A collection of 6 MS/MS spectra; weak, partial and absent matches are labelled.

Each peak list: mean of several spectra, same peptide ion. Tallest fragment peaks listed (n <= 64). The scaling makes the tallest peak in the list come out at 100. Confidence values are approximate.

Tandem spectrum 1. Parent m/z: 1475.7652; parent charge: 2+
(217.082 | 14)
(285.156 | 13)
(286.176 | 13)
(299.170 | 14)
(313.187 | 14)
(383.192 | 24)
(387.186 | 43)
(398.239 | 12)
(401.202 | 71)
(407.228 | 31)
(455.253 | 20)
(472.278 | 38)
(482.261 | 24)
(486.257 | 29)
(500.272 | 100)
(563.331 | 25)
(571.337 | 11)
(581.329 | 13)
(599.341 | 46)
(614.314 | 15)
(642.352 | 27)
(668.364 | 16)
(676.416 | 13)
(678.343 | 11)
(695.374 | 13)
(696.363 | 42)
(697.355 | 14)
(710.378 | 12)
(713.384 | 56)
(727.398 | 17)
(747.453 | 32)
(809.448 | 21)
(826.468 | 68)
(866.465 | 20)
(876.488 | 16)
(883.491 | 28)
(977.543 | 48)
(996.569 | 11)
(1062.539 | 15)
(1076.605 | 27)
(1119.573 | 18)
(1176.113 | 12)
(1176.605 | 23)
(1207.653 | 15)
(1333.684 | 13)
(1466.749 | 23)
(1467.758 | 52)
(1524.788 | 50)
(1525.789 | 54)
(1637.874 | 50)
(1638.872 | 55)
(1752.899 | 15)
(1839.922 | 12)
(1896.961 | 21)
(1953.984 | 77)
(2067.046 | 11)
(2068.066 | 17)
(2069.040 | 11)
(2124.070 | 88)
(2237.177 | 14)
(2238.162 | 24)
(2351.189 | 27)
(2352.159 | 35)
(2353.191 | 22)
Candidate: AITDVVN(deam)IGIGGSDLGPYMVTEALRPYK
Posterior probability: 99%
Other contenders: nothing close
PTMs: deamidation on N7
Molecular formula: C132H212N32O42S
Theoretical neutral mass: 2949.5158 Da
Peak identities:
(217.082 | 14) internal TD
(285.156 | 13) internal GIGG
(286.176 | 13) b3
(299.170 | 14) unknown
(313.187 | 14) unknown
(383.192 | 24) b4-H2O
(387.186 | 43) unknown
(398.239 | 12) unknown
(401.202 | 71) b4
(407.228 | 31) y3
(455.253 | 20) unknown
(472.278 | 38) a5
(482.261 | 24) b5-H2O
(486.257 | 29) unknown
(500.272 | 100) b5
(563.331 | 25) y4
(571.337 | 11) a6
(581.329 | 13) b6-H2O
(599.341 | 46) b6
(614.314 | 15) unknown
(642.352 | 27) unknown
(668.364 | 16) unknown
(676.416 | 13) y5
(678.343 | 11) unknown
(695.374 | 13) unknown
(696.363 | 42) b7-H2O
(697.355 | 14) b7-H2O iso1
(710.378 | 12) unknown
(713.384 | 56) unknown
(727.398 | 17) unknown
(747.453 | 32) y6
(809.448 | 21) b8-H2O
(826.468 | 68) unknown
(866.465 | 20) b9-H2O
(876.488 | 16) y7
(883.491 | 28) unknown
(977.543 | 48) y8
(996.569 | 11) unknown
(1062.539 | 15) y20 2+
(1076.605 | 27) y9
(1119.573 | 18) unknown
(1176.113 | 12) unknown
(1176.605 | 23) y22 2+
(1207.653 | 15) y10
(1333.684 | 13) unknown
(1466.749 | 23) precursor-H2O 2+
(1467.758 | 52) y12
(1524.788 | 50) y13
(1525.789 | 54) y13 iso1
(1637.874 | 50) y14
(1638.872 | 55) y14 iso1
(1752.899 | 15) y15
(1839.922 | 12) y16
(1896.961 | 21) y17
(1953.984 | 77) y18
(2067.046 | 11) y19
(2068.066 | 17) y19 iso1
(2069.040 | 11) y19 iso2
(2124.070 | 88) y20
(2237.177 | 14) y21
(2238.162 | 24) y21 iso1
(2351.189 | 27) unknown
(2352.159 | 35) y22
(2353.191 | 22) y22 iso1

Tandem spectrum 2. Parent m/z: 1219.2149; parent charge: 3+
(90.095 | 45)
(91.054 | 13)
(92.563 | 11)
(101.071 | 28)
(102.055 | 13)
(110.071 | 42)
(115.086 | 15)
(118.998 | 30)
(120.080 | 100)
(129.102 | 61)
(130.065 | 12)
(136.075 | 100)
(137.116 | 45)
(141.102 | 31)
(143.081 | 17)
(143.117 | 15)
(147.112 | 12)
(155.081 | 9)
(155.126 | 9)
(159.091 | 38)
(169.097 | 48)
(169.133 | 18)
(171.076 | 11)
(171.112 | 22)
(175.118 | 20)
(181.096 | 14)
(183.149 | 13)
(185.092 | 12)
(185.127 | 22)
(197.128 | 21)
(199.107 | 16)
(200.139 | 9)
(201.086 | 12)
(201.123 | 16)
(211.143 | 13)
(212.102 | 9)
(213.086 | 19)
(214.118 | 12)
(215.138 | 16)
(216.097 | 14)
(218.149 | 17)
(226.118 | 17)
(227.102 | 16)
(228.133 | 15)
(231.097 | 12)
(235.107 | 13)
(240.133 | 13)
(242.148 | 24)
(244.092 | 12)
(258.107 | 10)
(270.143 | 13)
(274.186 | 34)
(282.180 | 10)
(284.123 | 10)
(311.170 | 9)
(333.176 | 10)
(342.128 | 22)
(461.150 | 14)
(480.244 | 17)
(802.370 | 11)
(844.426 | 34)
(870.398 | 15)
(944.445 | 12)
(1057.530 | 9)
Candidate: AAAEGEMKGVLGYTEDDVVSTDFN(deam)GEVCTSVFDAK
Posterior probability: 90%
Other contenders: nothing close
PTMs: deamidation on N24
Molecular formula: C156H239N37O60S2
Theoretical neutral mass: 3654.6229 Da
Peak identities:
(90.095 | 45) unknown
(91.054 | 13) unknown
(92.563 | 11) unknown
(101.071 | 28) unknown
(102.055 | 13) Imm-E
(110.071 | 42) unknown
(115.086 | 15) a2
(118.998 | 30) unknown
(120.080 | 100) Imm-F
(129.102 | 61) y1-H2O
(130.065 | 12) unknown
(136.075 | 100) Imm-Y
(137.116 | 45) unknown
(141.102 | 31) unknown
(143.081 | 17) b2
(143.117 | 15) unknown
(147.112 | 12) y1
(155.081 | 9) unknown
(155.126 | 9) unknown
(159.091 | 38) unknown
(169.097 | 48) unknown
(169.133 | 18) unknown
(171.076 | 11) unknown
(171.112 | 22) unknown
(175.118 | 20) unknown
(181.096 | 14) unknown
(183.149 | 13) unknown
(185.092 | 12) unknown
(185.127 | 22) unknown
(197.128 | 21) unknown
(199.107 | 16) unknown
(200.139 | 9) y2-H2O
(201.086 | 12) unknown
(201.123 | 16) y2-NH3
(211.143 | 13) unknown
(212.102 | 9) unknown
(213.086 | 19) unknown
(214.118 | 12) b3
(215.138 | 16) unknown
(216.097 | 14) unknown
(218.149 | 17) y2
(226.118 | 17) unknown
(227.102 | 16) unknown
(228.133 | 15) unknown
(231.097 | 12) unknown
(235.107 | 13) unknown
(240.133 | 13) unknown
(242.148 | 24) unknown
(244.092 | 12) unknown
(258.107 | 10) internal AEG
(270.143 | 13) unknown
(274.186 | 34) unknown
(282.180 | 10) unknown
(284.123 | 10) unknown
(311.170 | 9) unknown
(333.176 | 10) y3
(342.128 | 22) unknown
(461.150 | 14) internal TEDD
(480.244 | 17) y4
(802.370 | 11) unknown
(844.426 | 34) unknown
(870.398 | 15) y8
(944.445 | 12) b10
(1057.530 | 9) b11

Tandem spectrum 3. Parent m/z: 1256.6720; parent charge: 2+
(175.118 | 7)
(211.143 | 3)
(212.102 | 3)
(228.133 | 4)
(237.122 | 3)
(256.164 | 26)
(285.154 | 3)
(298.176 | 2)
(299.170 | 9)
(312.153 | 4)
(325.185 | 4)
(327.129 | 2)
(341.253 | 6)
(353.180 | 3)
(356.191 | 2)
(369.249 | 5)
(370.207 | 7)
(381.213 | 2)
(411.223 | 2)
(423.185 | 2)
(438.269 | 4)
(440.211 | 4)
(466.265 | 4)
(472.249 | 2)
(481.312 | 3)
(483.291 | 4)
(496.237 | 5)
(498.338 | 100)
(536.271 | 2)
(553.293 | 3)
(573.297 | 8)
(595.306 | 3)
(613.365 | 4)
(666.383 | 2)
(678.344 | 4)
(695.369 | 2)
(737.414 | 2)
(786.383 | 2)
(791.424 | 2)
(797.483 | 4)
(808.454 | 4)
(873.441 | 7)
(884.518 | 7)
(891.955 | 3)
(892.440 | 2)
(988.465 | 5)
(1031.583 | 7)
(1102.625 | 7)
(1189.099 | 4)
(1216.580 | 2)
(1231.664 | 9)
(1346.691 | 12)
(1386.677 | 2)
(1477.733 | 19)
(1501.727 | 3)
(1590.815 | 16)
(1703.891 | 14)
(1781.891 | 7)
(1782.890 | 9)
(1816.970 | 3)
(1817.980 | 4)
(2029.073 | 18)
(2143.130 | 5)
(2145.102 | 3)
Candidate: ALAIN(deam)PDILLMDEAFSALDPLIR
Posterior probability: 99%
Other contenders: nothing close
PTMs: deamidation on N5
Molecular formula: C114H186N26O35S
Theoretical neutral mass: 2511.3295 Da
Peak identities:
(175.118 | 7) y1
(211.143 | 3) internal PL
(212.102 | 3) unknown
(228.133 | 4) unknown
(237.122 | 3) unknown
(256.164 | 26) b3
(285.154 | 3) unknown
(298.176 | 2) unknown
(299.170 | 9) unknown
(312.153 | 4) unknown
(325.185 | 4) unknown
(327.129 | 2) unknown
(341.253 | 6) a4
(353.180 | 3) unknown
(356.191 | 2) unknown
(369.249 | 5) b4
(370.207 | 7) unknown
(381.213 | 2) unknown
(411.223 | 2) unknown
(423.185 | 2) unknown
(438.269 | 4) unknown
(440.211 | 4) unknown
(466.265 | 4) b5-H2O
(472.249 | 2) unknown
(481.312 | 3) y4-NH3
(483.291 | 4) unknown
(496.237 | 5) unknown
(498.338 | 100) y4
(536.271 | 2) unknown
(553.293 | 3) unknown
(573.297 | 8) unknown
(595.306 | 3) unknown
(613.365 | 4) y5
(666.383 | 2) unknown
(678.344 | 4) b7-H2O
(695.369 | 2) unknown
(737.414 | 2) unknown
(786.383 | 2) unknown
(791.424 | 2) b8-H2O
(797.483 | 4) y7
(808.454 | 4) unknown
(873.441 | 7) unknown
(884.518 | 7) y8
(891.955 | 3) unknown
(892.440 | 2) unknown
(988.465 | 5) unknown
(1031.583 | 7) y9
(1102.625 | 7) y10
(1189.099 | 4) unknown
(1216.580 | 2) unknown
(1231.664 | 9) y11
(1346.691 | 12) y12
(1386.677 | 2) unknown
(1477.733 | 19) y13
(1501.727 | 3) unknown
(1590.815 | 16) y14
(1703.891 | 14) y15
(1781.891 | 7) unknown
(1782.890 | 9) unknown
(1816.970 | 3) y16
(1817.980 | 4) y16 iso1
(2029.073 | 18) y18
(2143.130 | 5) unknown
(2145.102 | 3) unknown

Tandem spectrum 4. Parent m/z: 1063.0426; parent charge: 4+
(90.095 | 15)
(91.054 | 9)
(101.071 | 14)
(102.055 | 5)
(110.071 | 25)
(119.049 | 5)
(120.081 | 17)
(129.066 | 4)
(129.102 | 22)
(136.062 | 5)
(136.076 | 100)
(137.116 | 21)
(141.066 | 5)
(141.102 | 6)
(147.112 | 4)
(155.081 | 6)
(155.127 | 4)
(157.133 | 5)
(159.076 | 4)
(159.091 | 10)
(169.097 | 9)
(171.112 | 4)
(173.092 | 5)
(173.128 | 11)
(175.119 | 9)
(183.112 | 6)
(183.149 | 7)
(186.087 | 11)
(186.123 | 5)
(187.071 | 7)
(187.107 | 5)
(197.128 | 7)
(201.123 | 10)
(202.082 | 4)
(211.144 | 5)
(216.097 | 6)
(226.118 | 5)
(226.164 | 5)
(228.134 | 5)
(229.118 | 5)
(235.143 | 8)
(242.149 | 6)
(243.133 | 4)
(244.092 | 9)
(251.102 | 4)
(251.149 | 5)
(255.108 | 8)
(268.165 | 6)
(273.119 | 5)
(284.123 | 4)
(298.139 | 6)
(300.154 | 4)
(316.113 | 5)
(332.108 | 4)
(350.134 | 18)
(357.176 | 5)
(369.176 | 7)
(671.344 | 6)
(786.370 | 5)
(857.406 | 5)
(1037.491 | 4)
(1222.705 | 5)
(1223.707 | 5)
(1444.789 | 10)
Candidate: ADYVSITDDEALEAFKTLC(cam)LHEGIIPALESSHALAHALK
Posterior probability: 60%
Other contenders: nothing close
Peak identities:
(90.095 | 15) unknown
(91.054 | 9) unknown
(101.071 | 14) unknown
(102.055 | 5) Imm-E
(110.071 | 25) Imm-H
(119.049 | 5) unknown
(120.081 | 17) Imm-F
(129.066 | 4) unknown
(129.102 | 22) y1-H2O
(136.062 | 5) unknown
(136.076 | 100) Imm-Y
(137.116 | 21) unknown
(141.066 | 5) unknown
(141.102 | 6) unknown
(147.112 | 4) y1
(155.081 | 6) unknown
(155.127 | 4) unknown
(157.133 | 5) unknown
(159.076 | 4) a2
(159.091 | 10) unknown
(169.097 | 9) unknown
(171.112 | 4) unknown
(173.092 | 5) unknown
(173.128 | 11) unknown
(175.119 | 9) unknown
(183.112 | 6) unknown
(183.149 | 7) unknown
(186.087 | 11) unknown
(186.123 | 5) unknown
(187.071 | 7) b2
(187.107 | 5) unknown
(197.128 | 7) unknown
(201.123 | 10) unknown
(202.082 | 4) unknown
(211.144 | 5) unknown
(216.097 | 6) unknown
(226.118 | 5) unknown
(226.164 | 5) unknown
(228.134 | 5) unknown
(229.118 | 5) unknown
(235.143 | 8) unknown
(242.149 | 6) unknown
(243.133 | 4) unknown
(244.092 | 9) unknown
(251.102 | 4) unknown
(251.149 | 5) unknown
(255.108 | 8) unknown
(268.165 | 6) unknown
(273.119 | 5) unknown
(284.123 | 4) unknown
(298.139 | 6) unknown
(300.154 | 4) internal EGI
(316.113 | 5) internal DEA
(332.108 | 4) internal TDD
(350.134 | 18) b3
(357.176 | 5) unknown
(369.176 | 7) unknown
(671.344 | 6) unknown
(786.370 | 5) unknown
(857.406 | 5) unknown
(1037.491 | 4) unknown
(1222.705 | 5) unknown
(1223.707 | 5) unknown
(1444.789 | 10) y14

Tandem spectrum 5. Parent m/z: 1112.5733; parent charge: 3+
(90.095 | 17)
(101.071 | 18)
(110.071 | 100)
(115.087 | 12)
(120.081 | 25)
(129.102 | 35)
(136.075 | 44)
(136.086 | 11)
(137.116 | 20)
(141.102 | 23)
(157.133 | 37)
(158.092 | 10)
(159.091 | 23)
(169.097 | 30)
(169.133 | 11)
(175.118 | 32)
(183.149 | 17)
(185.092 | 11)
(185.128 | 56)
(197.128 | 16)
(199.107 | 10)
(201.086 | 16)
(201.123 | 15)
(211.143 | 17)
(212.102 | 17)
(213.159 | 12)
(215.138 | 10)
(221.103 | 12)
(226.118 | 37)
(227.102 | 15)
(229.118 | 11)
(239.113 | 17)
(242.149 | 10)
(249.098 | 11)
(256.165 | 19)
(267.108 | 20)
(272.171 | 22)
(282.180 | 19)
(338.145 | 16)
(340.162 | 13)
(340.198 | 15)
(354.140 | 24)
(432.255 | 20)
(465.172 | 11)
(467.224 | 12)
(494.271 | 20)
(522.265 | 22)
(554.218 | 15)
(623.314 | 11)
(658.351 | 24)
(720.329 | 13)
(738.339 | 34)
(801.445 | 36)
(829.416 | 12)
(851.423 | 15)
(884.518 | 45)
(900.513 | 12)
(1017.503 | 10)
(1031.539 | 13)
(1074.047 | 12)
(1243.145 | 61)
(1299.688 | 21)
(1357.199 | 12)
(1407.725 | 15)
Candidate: AIAEHTDLPQILYNVPSRTGC(cam)DLLPETVGR
Posterior probability: 90%
Other contenders: nothing close
PTMs: carbamidomethylation on C21
Molecular formula: C145H235N41O47S
Theoretical neutral mass: 3334.6980 Da
Peak identities:
(90.095 | 17) unknown
(101.071 | 18) Imm-Q
(110.071 | 100) Imm-H
(115.087 | 12) unknown
(120.081 | 25) unknown
(129.102 | 35) unknown
(136.075 | 44) Imm-Y
(136.086 | 11) unknown
(137.116 | 20) unknown
(141.102 | 23) unknown
(157.133 | 37) a2
(158.092 | 10) y1-NH3
(159.091 | 23) unknown
(169.097 | 30) unknown
(169.133 | 11) internal VP-CO
(175.118 | 32) y1
(183.149 | 17) internal LP-CO
(185.092 | 11) internal PS
(185.128 | 56) b2
(197.128 | 16) internal VP
(199.107 | 10) internal PE-CO
(201.086 | 16) internal AE
(201.123 | 15) internal TV
(211.143 | 17) internal LP
(212.102 | 17) unknown
(213.159 | 12) unknown
(215.138 | 10) unknown
(221.103 | 12) internal HT-H2O
(226.118 | 37) internal PQ
(227.102 | 15) internal PE
(229.118 | 11) internal DL
(239.113 | 17) internal HT
(242.149 | 10) internal QI
(249.098 | 11) internal EH-H2O
(256.165 | 19) b3
(267.108 | 20) internal EH
(272.171 | 22) unknown
(282.180 | 19) unknown
(338.145 | 16) internal AEH
(340.162 | 13) unknown
(340.198 | 15) unknown
(354.140 | 24) internal HTD
(432.255 | 20) y4
(465.172 | 11) unknown
(467.224 | 12) internal HTDL
(494.271 | 20) a5
(522.265 | 22) b5
(554.218 | 15) unknown
(623.314 | 11) b6
(658.351 | 24) y6
(720.329 | 13) b7-H2O
(738.339 | 34) b7
(801.445 | 36) unknown
(829.416 | 12) y15 2+
(851.423 | 15) b8
(884.518 | 45) y8
(900.513 | 12) unknown
(1017.503 | 10) y18 2+
(1031.539 | 13) unknown
(1074.047 | 12) y19 2+
(1243.145 | 61) y22 2+
(1299.688 | 21) y23 2+
(1357.199 | 12) y24 2+
(1407.725 | 15) y25 2+

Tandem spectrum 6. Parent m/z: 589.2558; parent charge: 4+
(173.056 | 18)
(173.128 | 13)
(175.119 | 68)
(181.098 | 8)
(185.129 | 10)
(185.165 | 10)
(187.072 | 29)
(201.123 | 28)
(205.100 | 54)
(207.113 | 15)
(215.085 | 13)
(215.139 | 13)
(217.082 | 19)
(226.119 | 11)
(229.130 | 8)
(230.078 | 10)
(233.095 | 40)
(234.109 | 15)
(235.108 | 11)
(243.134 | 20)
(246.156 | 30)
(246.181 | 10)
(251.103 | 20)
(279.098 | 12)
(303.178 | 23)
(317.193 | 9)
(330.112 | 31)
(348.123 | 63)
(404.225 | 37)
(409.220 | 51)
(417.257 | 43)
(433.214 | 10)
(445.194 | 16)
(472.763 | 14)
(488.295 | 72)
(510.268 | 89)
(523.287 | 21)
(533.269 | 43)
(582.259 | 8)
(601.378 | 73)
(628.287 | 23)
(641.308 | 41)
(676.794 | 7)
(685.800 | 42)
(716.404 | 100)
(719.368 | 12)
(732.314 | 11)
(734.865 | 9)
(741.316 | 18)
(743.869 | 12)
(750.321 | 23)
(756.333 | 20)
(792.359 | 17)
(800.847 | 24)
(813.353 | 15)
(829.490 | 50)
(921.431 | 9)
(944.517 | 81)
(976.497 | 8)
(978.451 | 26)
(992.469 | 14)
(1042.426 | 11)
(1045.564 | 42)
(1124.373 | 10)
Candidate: ADYADSLTEN(deam)GTHGSDSVESAAR
Posterior probability: 90%
Other contenders: nothing close
PTMs: deamidation on N10
Molecular formula: C94H144N28O43
Theoretical neutral mass: 2352.9942 Da
Peak identities:
(173.056 | 18) unknown
(173.128 | 13) unknown
(175.119 | 68) y1
(181.098 | 8) unknown
(185.129 | 10) unknown
(185.165 | 10) unknown
(187.072 | 29) b2
(201.123 | 28) unknown
(205.100 | 54) unknown
(207.113 | 15) unknown
(215.085 | 13) unknown
(215.139 | 13) unknown
(217.082 | 19) unknown
(226.119 | 11) unknown
(229.130 | 8) y2-NH3
(230.078 | 10) unknown
(233.095 | 40) unknown
(234.109 | 15) unknown
(235.108 | 11) unknown
(243.134 | 20) unknown
(246.156 | 30) y2
(246.181 | 10) unknown
(251.103 | 20) unknown
(279.098 | 12) unknown
(303.178 | 23) unknown
(317.193 | 9) y3
(330.112 | 31) unknown
(348.123 | 63) unknown
(404.225 | 37) y4
(409.220 | 51) unknown
(417.257 | 43) unknown
(433.214 | 10) unknown
(445.194 | 16) unknown
(472.763 | 14) unknown
(488.295 | 72) unknown
(510.268 | 89) unknown
(523.287 | 21) unknown
(533.269 | 43) y5
(582.259 | 8) unknown
(601.378 | 73) unknown
(628.287 | 23) y13-H2O 2+
(641.308 | 41) unknown
(676.794 | 7) unknown
(685.800 | 42) y14-H2O 2+
(716.404 | 100) unknown
(719.368 | 12) y7
(732.314 | 11) unknown
(734.865 | 9) unknown
(741.316 | 18) unknown
(743.869 | 12) unknown
(750.321 | 23) y15-H2O 2+
(756.333 | 20) unknown
(792.359 | 17) unknown
(800.847 | 24) y16-H2O 2+
(813.353 | 15) unknown
(829.490 | 50) unknown
(921.431 | 9) y9
(944.517 | 81) unknown
(976.497 | 8) unknown
(978.451 | 26) y10
(992.469 | 14) unknown
(1042.426 | 11) unknown
(1045.564 | 42) unknown
(1124.373 | 10) unknown

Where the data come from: Taxon: Escherichia coli. Spectra were acquired by HCD fragmentation.